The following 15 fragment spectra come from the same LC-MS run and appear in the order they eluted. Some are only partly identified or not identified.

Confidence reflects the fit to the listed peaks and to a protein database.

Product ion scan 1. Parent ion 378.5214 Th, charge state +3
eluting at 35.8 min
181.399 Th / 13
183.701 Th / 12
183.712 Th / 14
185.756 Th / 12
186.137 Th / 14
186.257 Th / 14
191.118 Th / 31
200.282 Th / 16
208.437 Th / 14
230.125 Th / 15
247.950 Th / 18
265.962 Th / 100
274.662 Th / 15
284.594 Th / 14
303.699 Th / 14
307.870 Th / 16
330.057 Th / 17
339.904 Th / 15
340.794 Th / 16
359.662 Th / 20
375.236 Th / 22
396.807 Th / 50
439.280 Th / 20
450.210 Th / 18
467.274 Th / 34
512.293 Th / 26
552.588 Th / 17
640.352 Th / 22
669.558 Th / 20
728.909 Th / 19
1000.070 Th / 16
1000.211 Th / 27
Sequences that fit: {"AFM(ox)QQHVTR": 0.55}
Peak labels: 191.118 a2, 375.236 y3, 512.293 y4, 640.352 y5

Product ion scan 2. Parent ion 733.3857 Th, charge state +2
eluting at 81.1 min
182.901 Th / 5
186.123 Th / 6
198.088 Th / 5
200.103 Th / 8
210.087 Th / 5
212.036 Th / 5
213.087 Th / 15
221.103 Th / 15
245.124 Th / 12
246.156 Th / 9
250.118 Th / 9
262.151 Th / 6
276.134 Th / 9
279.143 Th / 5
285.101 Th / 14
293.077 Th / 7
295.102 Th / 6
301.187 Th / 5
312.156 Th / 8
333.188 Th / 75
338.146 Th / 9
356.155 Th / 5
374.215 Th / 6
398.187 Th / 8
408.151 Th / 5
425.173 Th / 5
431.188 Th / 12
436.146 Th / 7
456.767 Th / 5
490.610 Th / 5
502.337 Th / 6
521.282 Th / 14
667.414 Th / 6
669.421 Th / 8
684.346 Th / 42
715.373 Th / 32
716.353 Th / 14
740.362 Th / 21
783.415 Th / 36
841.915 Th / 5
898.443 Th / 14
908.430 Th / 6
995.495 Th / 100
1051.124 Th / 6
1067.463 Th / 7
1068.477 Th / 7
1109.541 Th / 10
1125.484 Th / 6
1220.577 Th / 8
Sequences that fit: no peptide assigned

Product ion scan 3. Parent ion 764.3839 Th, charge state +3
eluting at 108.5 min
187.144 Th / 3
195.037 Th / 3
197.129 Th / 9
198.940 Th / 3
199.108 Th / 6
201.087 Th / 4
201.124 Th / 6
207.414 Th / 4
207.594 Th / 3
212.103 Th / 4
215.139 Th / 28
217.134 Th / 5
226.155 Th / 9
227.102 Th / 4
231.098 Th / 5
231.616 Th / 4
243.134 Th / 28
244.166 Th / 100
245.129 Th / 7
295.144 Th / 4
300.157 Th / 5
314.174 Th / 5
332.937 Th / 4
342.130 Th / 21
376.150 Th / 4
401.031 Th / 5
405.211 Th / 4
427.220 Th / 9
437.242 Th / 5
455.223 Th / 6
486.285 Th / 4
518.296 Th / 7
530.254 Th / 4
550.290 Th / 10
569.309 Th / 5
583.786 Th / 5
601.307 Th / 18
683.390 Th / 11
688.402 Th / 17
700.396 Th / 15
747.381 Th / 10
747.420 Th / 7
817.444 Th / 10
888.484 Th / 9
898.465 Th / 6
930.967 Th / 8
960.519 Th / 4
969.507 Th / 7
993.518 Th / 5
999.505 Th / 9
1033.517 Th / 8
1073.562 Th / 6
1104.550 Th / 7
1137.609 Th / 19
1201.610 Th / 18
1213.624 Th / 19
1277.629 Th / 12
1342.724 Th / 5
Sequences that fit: no peptide assigned

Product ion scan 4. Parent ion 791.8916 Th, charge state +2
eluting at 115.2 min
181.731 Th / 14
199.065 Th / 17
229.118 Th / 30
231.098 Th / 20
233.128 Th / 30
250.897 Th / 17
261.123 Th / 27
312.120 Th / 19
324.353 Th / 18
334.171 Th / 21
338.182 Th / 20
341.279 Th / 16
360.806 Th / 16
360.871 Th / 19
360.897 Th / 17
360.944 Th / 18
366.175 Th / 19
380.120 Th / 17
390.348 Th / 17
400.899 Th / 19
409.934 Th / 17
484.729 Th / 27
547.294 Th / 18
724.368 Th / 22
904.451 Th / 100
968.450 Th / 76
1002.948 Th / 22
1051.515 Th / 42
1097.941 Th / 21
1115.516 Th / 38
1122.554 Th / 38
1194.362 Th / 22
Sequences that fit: unknown

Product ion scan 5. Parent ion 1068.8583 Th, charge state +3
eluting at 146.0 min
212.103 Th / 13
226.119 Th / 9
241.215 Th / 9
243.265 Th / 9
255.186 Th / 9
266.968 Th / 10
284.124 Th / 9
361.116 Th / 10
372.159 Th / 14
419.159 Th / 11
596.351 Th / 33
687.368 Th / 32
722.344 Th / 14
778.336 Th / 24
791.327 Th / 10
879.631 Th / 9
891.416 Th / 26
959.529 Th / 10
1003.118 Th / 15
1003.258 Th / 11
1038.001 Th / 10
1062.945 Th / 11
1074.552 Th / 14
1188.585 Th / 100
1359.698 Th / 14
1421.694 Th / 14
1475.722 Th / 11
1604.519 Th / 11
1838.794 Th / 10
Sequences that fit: no reliable match

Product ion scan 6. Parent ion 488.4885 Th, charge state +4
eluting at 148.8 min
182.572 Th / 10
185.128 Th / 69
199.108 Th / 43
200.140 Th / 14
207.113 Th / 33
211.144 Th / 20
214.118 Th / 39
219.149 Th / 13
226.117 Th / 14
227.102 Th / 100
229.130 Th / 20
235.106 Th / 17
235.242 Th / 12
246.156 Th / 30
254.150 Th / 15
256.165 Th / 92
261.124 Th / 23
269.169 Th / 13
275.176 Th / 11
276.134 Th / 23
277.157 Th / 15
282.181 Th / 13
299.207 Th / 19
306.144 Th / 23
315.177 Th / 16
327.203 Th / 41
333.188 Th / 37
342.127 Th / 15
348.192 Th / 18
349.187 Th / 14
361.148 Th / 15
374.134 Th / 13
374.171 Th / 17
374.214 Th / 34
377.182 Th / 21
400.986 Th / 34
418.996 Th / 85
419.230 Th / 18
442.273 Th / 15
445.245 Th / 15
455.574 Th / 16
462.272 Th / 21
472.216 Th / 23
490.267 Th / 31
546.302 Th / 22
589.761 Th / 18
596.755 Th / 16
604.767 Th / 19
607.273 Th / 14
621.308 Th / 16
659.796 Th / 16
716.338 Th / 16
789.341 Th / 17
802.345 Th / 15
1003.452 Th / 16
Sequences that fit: none found

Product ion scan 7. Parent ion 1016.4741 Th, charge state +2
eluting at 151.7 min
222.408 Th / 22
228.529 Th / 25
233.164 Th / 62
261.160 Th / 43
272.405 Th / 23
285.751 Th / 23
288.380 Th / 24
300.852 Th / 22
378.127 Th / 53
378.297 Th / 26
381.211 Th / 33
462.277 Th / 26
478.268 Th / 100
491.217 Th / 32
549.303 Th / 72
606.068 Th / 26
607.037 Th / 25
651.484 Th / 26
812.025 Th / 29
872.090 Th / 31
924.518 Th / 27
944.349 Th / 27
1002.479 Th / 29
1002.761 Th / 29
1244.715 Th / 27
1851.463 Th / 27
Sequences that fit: unassigned

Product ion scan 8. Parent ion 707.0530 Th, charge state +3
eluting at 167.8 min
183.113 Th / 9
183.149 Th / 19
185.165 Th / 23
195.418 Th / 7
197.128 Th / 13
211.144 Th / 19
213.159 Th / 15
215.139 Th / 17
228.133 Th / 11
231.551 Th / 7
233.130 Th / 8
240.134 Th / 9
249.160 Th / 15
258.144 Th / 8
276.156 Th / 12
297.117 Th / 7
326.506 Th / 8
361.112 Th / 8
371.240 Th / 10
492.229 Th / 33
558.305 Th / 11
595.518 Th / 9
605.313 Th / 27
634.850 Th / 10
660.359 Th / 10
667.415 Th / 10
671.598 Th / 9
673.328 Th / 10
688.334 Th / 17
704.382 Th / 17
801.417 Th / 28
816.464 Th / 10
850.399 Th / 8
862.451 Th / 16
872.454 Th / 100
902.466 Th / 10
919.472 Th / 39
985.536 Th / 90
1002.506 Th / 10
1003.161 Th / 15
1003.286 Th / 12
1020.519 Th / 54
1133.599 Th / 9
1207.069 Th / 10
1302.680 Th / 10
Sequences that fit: unidentified
Seems to contain ions of: KAMLEDIAILTGGTVISEEK, charge 3, m/z 706.72; its peaks: 276.156 y2, 492.229 y4, 605.313 y5, 688.334 b6, 704.382 y6, 801.417 b7, 862.451 y8, 872.454 b8, 919.472 y9, 985.536 b9, 1020.519 y10, 1133.599 y11

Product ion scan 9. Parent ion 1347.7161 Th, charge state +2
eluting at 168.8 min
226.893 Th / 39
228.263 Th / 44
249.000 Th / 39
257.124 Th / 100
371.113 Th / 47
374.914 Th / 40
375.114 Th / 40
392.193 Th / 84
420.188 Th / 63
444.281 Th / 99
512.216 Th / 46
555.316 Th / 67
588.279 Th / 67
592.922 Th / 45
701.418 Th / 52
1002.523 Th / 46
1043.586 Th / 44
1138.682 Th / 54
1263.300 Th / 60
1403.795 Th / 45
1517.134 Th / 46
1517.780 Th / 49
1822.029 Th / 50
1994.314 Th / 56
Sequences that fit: no reliable match

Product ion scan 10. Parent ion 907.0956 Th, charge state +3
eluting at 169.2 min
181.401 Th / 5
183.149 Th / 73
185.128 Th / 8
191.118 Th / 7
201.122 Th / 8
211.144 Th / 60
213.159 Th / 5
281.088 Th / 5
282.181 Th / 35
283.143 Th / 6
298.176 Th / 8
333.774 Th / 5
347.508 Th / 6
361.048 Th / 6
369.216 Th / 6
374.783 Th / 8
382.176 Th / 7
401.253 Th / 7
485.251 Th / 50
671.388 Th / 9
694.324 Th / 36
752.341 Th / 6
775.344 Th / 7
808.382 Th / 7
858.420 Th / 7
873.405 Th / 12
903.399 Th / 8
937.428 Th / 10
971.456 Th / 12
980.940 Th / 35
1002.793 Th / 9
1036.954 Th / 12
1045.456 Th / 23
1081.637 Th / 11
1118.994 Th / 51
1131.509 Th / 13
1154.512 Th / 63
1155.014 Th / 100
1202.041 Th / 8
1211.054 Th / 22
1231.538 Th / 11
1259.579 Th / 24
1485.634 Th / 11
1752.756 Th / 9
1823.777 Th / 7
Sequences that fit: unidentified

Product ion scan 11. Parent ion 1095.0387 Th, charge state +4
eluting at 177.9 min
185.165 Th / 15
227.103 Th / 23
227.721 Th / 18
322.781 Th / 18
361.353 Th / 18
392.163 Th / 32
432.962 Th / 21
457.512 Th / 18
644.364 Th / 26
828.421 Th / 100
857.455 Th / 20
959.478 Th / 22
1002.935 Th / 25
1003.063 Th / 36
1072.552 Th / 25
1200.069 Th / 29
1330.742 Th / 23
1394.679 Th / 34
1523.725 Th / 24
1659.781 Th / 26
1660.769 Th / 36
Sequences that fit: unknown

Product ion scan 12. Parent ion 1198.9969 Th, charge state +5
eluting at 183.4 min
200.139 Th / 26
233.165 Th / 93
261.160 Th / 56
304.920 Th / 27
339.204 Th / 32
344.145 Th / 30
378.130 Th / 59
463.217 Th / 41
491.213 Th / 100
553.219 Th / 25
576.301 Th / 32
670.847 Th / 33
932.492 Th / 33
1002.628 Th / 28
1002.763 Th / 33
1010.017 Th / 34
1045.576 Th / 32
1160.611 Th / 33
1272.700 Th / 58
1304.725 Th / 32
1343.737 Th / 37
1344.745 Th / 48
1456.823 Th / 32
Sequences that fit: no confident match

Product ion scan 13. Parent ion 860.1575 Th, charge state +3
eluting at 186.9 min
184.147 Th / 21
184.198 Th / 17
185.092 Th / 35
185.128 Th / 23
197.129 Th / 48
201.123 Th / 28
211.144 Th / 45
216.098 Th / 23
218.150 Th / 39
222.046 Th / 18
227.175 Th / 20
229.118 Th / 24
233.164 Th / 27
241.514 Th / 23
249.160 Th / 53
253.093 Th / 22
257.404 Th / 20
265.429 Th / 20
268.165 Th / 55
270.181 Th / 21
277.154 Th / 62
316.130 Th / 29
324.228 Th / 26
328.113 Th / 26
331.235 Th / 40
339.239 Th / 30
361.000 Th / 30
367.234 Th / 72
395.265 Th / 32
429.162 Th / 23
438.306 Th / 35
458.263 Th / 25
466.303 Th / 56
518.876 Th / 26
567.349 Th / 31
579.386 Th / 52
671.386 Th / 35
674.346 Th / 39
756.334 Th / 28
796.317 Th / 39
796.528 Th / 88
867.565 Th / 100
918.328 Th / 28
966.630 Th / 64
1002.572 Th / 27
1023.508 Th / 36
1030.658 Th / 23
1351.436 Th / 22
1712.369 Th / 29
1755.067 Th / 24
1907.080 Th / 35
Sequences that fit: no reliable match

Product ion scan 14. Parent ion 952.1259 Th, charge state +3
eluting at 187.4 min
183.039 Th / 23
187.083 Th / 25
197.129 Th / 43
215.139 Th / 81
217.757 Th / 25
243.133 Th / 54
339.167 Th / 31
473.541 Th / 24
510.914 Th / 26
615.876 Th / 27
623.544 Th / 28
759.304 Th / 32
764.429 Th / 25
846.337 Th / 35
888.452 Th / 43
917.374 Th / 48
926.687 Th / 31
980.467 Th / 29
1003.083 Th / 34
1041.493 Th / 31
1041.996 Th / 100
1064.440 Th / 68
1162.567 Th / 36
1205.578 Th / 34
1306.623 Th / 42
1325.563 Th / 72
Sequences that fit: none found

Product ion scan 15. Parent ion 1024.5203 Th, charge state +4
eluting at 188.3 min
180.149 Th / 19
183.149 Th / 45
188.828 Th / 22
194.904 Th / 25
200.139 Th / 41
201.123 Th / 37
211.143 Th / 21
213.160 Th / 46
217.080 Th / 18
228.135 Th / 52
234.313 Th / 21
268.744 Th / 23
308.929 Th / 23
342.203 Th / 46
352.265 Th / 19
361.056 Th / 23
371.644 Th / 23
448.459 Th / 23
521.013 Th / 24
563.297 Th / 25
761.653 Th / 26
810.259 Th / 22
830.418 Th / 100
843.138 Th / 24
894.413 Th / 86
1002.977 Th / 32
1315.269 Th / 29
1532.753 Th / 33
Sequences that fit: unidentified

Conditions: Sample: Chlorobaculum tepidum TLS. The sample: material: whole cell lysate; time: 40 hours post incubation. Proteins were proteolysed with trypsin. The fragments were produced by HCD.